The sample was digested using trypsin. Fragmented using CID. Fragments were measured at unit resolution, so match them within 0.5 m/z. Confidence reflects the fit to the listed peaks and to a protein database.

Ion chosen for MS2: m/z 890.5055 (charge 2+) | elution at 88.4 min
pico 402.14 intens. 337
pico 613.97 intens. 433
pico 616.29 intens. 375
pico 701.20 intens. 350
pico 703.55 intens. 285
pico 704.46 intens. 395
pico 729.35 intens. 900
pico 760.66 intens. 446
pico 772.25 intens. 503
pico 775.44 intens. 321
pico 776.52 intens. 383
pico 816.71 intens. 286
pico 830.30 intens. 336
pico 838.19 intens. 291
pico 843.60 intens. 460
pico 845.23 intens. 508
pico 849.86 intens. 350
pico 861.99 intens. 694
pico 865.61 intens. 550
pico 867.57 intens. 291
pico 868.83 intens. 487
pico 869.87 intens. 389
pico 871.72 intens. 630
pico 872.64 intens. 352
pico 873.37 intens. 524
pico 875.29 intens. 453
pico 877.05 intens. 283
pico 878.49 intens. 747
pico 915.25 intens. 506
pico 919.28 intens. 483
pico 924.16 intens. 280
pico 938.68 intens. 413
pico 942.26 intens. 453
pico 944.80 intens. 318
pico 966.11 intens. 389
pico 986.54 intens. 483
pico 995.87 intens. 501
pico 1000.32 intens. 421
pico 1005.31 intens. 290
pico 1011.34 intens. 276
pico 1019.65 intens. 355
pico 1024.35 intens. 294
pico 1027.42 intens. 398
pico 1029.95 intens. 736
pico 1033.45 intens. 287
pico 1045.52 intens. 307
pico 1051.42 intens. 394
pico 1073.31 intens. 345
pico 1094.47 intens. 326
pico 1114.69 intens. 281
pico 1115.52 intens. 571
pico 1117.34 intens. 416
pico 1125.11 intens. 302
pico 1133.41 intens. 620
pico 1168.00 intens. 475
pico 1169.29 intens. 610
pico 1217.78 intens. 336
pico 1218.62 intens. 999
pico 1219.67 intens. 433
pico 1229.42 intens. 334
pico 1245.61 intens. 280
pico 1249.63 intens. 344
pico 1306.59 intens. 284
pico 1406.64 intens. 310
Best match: FLITN[+0.9840]YQGILTLNIR
Match probability: 50%
Runners-up: FLITNYQ[+0.9840]GILTLNIR, probability 5%
Measured neutral mass: 1778.996 Da
Marked peaks, taking the likeliest candidate: 402.14 y3; 616.29 y5; 729.35 y6; 1027.42 y9; 1406.64 y12; 760.66 y13++; 1051.42 b9; 1033.45 b9-H2O